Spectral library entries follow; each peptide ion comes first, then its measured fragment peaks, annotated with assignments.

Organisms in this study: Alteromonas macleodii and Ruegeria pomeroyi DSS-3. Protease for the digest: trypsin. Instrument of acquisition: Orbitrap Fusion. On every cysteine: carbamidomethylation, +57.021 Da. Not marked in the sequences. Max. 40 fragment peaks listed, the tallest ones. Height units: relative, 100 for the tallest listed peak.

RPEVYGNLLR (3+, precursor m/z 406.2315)
158.092 13.3 = y1-NH3+,
159.091 21.1,
170.060 20.6,
172.071 10.4 = int. GN,
175.119 68.7 = y1+,
195.113 7.1,
240.134 6.8,
244.165 18.4,
245.124 7.2,
254.161 27.8 = b2+,
262.151 15.5,
266.124 14.1,
271.176 9.8 = y2-NH3+,
285.156 8.9 = int. GNL,
288.202 34.0 = y2+,
299.692 7.1,
353.218 8.3,
355.208 8.5 = a3+,
365.193 19.8 = b3-H2O+,
375.234 31.2,
379.208 6.4,
383.203 100.0 = b3+,
401.287 19.2 = y3+,
454.277 39.7 = a4+,
465.272 8.0,
482.272 72.5 = b4+,
488.320 6.7,
498.302 7.7 = y4-NH3+,
515.330 19.8 = y4+,
522.785 8.0,
555.324 28.3 = y5-NH3+,
561.303 9.6,
572.351 64.2 = y5+,
581.351 6.6,
598.378 10.2,
625.299 6.8,
702.356 10.3 = b6+,
718.388 9.5 = y6-NH3+,
735.413 16.6 = y6+,
816.399 10.3 = b7+
Confidence: 99%

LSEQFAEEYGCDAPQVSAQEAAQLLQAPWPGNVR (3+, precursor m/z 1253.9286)
175.119 8.3 = y1+,
200.103 5.7 = int. AQ,
226.118 10.7 = int. PQ,
242.150 3.9 = int. QL,
258.108 5.4 = int. EQ,
269.124 3.6 = int. PGN,
274.187 4.4 = y2+,
313.187 3.8 = int. AQL,
325.187 7.6 = int. PQV,
329.145 5.1 = int. AQE,
345.140 4.5 = int. SEQ,
458.225 4.0 = b4+,
525.278 8.7 = y5-NH3+,
542.304 69.9 = y5+,
605.295 3.9 = b5+,
611.315 3.9 = int. PQVSAQ,
676.333 3.8 = b6+,
728.398 4.0,
740.355 5.0,
799.394 4.6,
805.373 4.9 = b7+,
811.396 5.4,
825.435 100.0 = y7+,
882.432 4.4,
896.473 52.5 = y8+,
934.412 6.5 = b8+,
1007.511 6.3 = y9-NH3+,
1010.493 5.2,
1024.532 29.9 = y9+,
1097.478 5.5 = b9+,
1123.580 4.8,
1137.617 25.8 = y10+,
1250.702 12.2 = y11+,
1378.765 8.3 = y12+,
1449.802 8.8 = y13+,
1483.580 3.6 = b13-NH3+,
1500.592 9.5 = b13+,
1520.836 6.4 = y14+,
1649.879 4.0 = y15+,
1936.009 3.7 = y18+
Confidence: 99%

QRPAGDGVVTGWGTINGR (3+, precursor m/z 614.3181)
159.091 51.0 = imm. W,
173.128 93.7,
175.119 18.0 = y1+,
201.123 41.8,
235.107 10.5,
244.108 8.7 = int. GW,
263.102 13.0,
268.140 9.1 = b2-NH3+,
285.167 9.0 = b2+,
341.667 8.1 = b7++,
346.184 12.8 = y3+,
377.203 14.1,
391.201 12.0 = b8++,
393.698 8.7 = y7-NH3++,
459.267 14.8 = y4+,
560.315 21.1 = y5+,
599.325 9.5 = y6-H2O+,
617.336 100.0 = y6+,
623.313 11.3,
625.304 19.2 = b6+,
653.238 9.3,
681.405 12.3,
682.323 50.5 = b7+,
706.330 8.4,
717.387 8.3,
753.399 33.7 = a8+,
763.351 54.8,
768.261 10.0,
781.394 74.3 = b8+,
786.382 8.5 = y7-NH3+,
803.414 34.1 = y7+,
852.468 18.5 = a9+,
860.438 54.5 = y8+,
878.377 50.8,
880.460 16.4 = b9+,
881.479 7.8,
961.484 50.4 = y9+,
1025.445 46.4,
1038.531 18.3 = b11+,
1060.552 11.5 = y10+
Confidence: 99%

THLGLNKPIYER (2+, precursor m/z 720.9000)
166.061 6.0,
167.093 11.1,
175.119 17.7 = y1+,
183.149 3.5,
195.088 24.8,
211.119 6.7 = a2+,
221.103 5.1 = b2-H2O+,
222.087 13.3,
223.155 4.8 = int. HL-CO,
226.119 4.7,
239.114 100.0 = b2+,
251.150 6.2 = int. HL,
284.124 6.0,
290.160 3.8,
302.133 3.5,
334.187 5.9 = b3-H2O+,
336.166 7.5,
352.197 37.0 = b3+,
357.249 12.6,
409.219 10.4 = b4+,
442.277 7.6,
467.225 3.5 = y3+,
522.302 5.5 = b5+,
601.847 11.9 = y10++,
626.388 6.5,
670.378 9.7 = y11++,
677.360 31.2 = y5+,
712.393 4.8 = precursor-NH3++,
805.456 10.2 = y6+,
902.471 3.8 = y7-NH3+,
919.498 20.9 = y7+,
926.490 4.7,
1001.489 6.5,
1032.585 8.3 = y8+,
1041.518 9.7,
1072.575 5.9 = y9-NH3+,
1089.603 68.8 = y9+,
1140.592 3.6,
1185.658 5.2 = y10-NH3+,
1202.688 52.7 = y10+
Confidence: 99%

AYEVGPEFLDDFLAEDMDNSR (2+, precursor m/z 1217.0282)
155.081 12.5 = int. GP,
175.119 31.2 = y1+,
183.149 6.0,
199.108 6.4 = int. PE-CO,
201.123 6.9,
207.112 73.3 = a2+,
211.144 8.8,
227.103 39.2 = int. PE,
235.107 100.0 = b2+,
262.152 10.8 = y2+,
284.123 41.3 = int. GPE,
288.202 8.4,
293.114 11.1 = int. YE,
310.209 6.9,
364.150 72.6 = b3+,
374.171 33.3 = int. PEF,
376.195 55.0 = y3+,
401.216 7.5,
431.193 9.5 = int. GPEF,
491.223 11.5 = y4+,
622.261 54.5 = y5+,
737.279 51.6 = y6+,
738.292 11.5,
783.421 8.7,
803.377 9.5,
866.323 46.9 = y7+,
937.363 82.0 = y8+,
1050.463 45.9 = y9+,
1197.528 42.1 = y10+,
1312.551 39.5 = y11+,
1427.568 70.0 = y12+,
1428.576 74.5 = y12+ iso1,
1540.640 67.1 = y13+,
1687.720 42.5 = y14+,
1688.744 29.9,
1913.814 30.7 = y16+,
1914.821 46.7 = y16+ iso1,
1970.877 53.2 = y17+,
1971.844 72.7,
1972.814 32.4
Confidence: 99%

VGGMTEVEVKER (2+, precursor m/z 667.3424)
152.057 22.5,
157.097 12.2 = b2+,
171.113 15.1,
175.119 35.6 = y1+,
207.113 31.9,
214.118 36.5 = b3+,
216.098 12.6,
226.118 17.7,
235.108 14.7,
244.093 13.5,
269.160 17.9,
432.256 13.9 = y3+,
475.265 25.0,
489.773 37.1,
502.251 43.3,
531.325 17.9 = y4+,
538.299 33.5,
545.342 12.6,
593.782 34.3,
598.368 35.0,
602.291 96.7,
602.792 100.0,
617.805 17.9 = y11++,
630.311 17.2,
657.333 21.2,
657.829 33.7,
658.329 51.5,
660.368 33.5 = y5+,
724.410 74.8,
745.336 21.4,
759.438 37.1 = y6+,
787.337 22.3,
852.466 16.1,
858.416 13.0,
881.478 18.3,
888.478 36.1 = y7+,
949.522 73.9,
978.536 20.4,
989.527 48.4 = y8+,
1234.613 13.7 = y11+
Confidence: 99%